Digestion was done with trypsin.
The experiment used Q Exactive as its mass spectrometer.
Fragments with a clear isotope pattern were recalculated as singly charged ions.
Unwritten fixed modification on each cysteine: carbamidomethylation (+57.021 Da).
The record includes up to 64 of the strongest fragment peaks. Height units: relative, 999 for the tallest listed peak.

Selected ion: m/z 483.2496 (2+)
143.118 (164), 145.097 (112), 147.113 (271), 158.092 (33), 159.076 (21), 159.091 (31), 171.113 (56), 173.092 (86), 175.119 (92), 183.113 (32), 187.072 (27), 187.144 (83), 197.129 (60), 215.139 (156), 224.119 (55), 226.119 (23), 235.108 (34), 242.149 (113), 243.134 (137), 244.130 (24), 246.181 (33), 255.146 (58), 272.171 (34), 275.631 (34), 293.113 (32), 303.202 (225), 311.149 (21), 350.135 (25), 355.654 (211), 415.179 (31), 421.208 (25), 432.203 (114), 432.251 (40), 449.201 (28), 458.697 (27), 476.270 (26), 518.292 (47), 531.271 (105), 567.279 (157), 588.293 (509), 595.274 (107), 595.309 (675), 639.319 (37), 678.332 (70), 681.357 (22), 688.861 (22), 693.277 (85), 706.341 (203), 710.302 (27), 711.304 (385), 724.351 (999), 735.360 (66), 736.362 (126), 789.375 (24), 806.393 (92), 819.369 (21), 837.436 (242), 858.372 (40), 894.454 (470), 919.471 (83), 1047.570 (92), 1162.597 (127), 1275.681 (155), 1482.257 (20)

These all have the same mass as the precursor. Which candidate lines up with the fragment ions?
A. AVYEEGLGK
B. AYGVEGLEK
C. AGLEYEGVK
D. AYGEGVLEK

AGLEYEGVK, choice C. Matched b and y ions by option: 3 for A, 3 for B, 9 for C and 3 for D.

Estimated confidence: 0.99
Annotation:
GL-CO internal: 143.118
y1: 147.113
EG-CO internal: 159.076
GL internal: 171.113
EG internal: 187.072
LE-CO internal: 215.139
b3: 242.149
LE internal: 243.134
y2: 246.181
EY internal: 293.113
y3: 303.202
YEG internal: 350.135
y4: 432.251
YEGV internal: 449.201
y5: 595.309
y6-H2O: 706.341
y6: 724.351
y7: 837.436
y8: 894.454